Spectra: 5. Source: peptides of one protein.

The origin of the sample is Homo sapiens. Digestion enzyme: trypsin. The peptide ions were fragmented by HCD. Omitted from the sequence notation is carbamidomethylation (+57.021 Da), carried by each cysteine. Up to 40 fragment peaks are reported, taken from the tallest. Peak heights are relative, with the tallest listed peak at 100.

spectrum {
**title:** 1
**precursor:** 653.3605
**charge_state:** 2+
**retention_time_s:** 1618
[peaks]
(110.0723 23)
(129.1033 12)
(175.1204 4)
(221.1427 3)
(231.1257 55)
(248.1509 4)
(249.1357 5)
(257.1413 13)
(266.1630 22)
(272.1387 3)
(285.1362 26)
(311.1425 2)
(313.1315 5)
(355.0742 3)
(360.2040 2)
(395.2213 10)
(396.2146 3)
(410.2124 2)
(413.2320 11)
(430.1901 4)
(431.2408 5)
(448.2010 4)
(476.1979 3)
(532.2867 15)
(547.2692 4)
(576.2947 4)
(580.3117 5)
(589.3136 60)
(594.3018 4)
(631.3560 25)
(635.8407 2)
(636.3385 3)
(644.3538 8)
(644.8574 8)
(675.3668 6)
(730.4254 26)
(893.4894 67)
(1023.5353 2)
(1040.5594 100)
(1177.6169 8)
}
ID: KHFYVVTAANR [secure, 99%]
Labelled peaks: Imm-H = 110.0723, y1 = 175.1204, b2-H2O = 248.1509, b2-NH3 = 249.1357, internal-HF-CO = 257.1413, b2 = 266.1630, y2-NH3 = 272.1387, internal-HF = 285.1362, internal-FY = 311.1425, y3 = 360.2040, b3-H2O = 395.2213, internal-FYV = 410.2124, b3 = 413.2320, y4 = 431.2408, internal-HFY = 448.2010, y5 = 532.2867, internal-HFYV = 547.2692, b4 = 576.2947, y10-H2O²⁺ = 580.3117, y10²⁺ = 589.3136, y6 = 631.3560, precursor-H2O²⁺ = 644.3538, precursor-H2O²⁺+i = 644.8574, b5 = 675.3668, y7 = 730.4254, y8 = 893.4894, y9-NH3 = 1023.5353, y9 = 1040.5594, y10 = 1177.6169

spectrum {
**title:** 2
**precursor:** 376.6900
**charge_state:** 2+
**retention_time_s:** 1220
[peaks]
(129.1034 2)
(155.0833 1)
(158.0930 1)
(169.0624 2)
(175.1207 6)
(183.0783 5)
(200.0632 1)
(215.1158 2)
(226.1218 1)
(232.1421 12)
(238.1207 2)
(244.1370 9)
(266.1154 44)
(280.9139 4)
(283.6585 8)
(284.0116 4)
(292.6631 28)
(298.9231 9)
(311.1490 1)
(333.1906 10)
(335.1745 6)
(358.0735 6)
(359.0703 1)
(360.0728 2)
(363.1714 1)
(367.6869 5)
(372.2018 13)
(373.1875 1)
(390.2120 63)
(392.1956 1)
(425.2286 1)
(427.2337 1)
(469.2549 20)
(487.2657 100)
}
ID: [Gln->pyro-Glu]-QGPPGTGR [secure, 99%]
Labelled peaks: internal-GP = 155.0833, y1-NH3 = 158.0930, b2 = 169.0624, y1 = 175.1207, y2-NH3 = 215.1158, y2 = 232.1421, a3 = 238.1207, y5²⁺ = 244.1370, b3 = 266.1154, y6-H2O²⁺ = 283.6585, y6²⁺ = 292.6631, y3 = 333.1906, a4 = 335.1745, b4 = 363.1714, precursor-H2O²⁺ = 367.6869, y4-H2O = 372.2018, y4-NH3 = 373.1875, y4 = 390.2120, y5-H2O = 469.2549, y5 = 487.2657

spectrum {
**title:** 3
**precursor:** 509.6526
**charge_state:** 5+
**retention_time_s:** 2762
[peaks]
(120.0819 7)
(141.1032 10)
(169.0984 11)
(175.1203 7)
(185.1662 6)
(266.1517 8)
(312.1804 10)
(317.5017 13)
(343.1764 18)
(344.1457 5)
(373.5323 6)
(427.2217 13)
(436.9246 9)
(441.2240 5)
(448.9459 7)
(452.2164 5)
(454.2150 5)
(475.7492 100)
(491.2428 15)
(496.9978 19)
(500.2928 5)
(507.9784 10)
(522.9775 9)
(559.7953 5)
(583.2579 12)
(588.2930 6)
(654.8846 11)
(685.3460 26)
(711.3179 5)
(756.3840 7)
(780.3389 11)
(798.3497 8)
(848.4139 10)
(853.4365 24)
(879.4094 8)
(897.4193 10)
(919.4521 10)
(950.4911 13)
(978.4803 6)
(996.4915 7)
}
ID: MPPGAEAGSVVLDDSPAPPAPFEHR [secure, 98%]
Labelled peaks: Imm-F = 120.0819, internal-PA-CO = 141.1032, internal-PA = 169.0984, y1 = 175.1203, internal-PAP = 266.1517, y2 = 312.1804, y8³⁺ = 317.5017, y5²⁺ = 343.1764, internal-LDD = 344.1457, y10³⁺ = 373.5323, y7²⁺ = 427.2217, y3 = 441.2240, internal-PPGAE = 452.2164, b5 = 454.2150, y8²⁺ = 475.7492, y10²⁺ = 559.7953, b6 = 583.2579, y4 = 588.2930, y5 = 685.3460, b8 = 711.3179, y6 = 756.3840, b9-H2O = 780.3389, b9 = 798.3497, y7 = 853.4365, b10-H2O = 879.4094, b10 = 897.4193, y8 = 950.4911, b11-H2O = 978.4803, b11 = 996.4915

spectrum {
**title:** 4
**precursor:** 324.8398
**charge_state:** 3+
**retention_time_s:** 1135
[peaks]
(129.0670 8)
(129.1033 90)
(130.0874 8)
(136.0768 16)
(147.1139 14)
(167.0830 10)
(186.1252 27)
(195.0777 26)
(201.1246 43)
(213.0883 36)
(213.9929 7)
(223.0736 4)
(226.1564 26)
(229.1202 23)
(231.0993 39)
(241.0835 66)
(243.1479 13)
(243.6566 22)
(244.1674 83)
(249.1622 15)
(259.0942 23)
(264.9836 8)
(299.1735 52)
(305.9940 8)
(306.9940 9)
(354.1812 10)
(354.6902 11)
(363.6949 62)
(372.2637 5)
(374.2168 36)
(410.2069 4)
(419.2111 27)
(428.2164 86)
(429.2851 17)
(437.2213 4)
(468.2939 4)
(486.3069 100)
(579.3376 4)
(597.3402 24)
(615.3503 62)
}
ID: VEEEGGKPK [secure, 99%]
Labelled peaks: y1-H2O = 129.1033, y1-NH3 = 130.0874, y1 = 147.1139, internal-GK = 186.1252, a2 = 201.1246, y2-H2O = 226.1564, b2 = 229.1202, internal-EE-CO = 231.0993, internal-EE-H2O = 241.0835, internal-GGK = 243.1479, y5²⁺ = 243.6566, y2 = 244.1674, internal-EE = 259.0942, y6-H2O²⁺ = 299.1735, y7-H2O²⁺ = 363.6949, y3 = 372.2637, y8-H2O²⁺ = 428.2164, y4 = 429.2851, y8²⁺ = 437.2213, y5 = 486.3069, y6-H2O = 597.3402, y6 = 615.3503

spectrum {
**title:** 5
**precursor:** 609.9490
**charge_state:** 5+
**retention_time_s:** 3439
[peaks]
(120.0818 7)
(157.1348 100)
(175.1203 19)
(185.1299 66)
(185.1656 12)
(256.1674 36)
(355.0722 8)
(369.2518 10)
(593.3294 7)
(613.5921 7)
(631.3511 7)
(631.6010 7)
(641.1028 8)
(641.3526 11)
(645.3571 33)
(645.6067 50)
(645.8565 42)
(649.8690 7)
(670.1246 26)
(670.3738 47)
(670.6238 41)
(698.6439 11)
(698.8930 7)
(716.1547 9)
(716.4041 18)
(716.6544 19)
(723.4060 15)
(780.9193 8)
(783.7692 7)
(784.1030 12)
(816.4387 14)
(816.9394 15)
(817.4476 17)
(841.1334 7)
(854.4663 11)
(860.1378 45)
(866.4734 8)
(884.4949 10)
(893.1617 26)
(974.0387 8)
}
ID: AIALVGATFQKSKVADFLMQGRVPWRR [secure, 99%]
Labelled peaks: Imm-F = 120.0818, a2 = 157.1348, y1 = 175.1203, b2 = 185.1299, b3 = 256.1674, b4 = 369.2518, y9²⁺ = 593.3294, y10-NH3²⁺ = 641.3526, y10²⁺ = 649.8690, y11²⁺ = 723.4060, y12²⁺ = 780.9193, y19³⁺ = 783.7692, y19³⁺+i = 784.1030, y13²⁺ = 816.4387, y13²⁺+i = 816.9394, y20³⁺ = 817.4476, y21³⁺ = 841.1334, y22³⁺ = 860.1378, y23³⁺ = 893.1617

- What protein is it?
  Myosin light chain kinase 3 (MYLK3, Q32MK0).

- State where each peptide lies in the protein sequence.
  AIALVGATFQKSKVADFLMQGRVPWRR (124-150), VEEEGGKPK (164-172), QGPPGTGR (373-380), MPPGAEAGSVVLDDSPAPPAPFEHR (476-500), KHFYVVTAANR (801-811).

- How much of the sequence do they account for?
  Of 819 residues, they cover 80 (10%).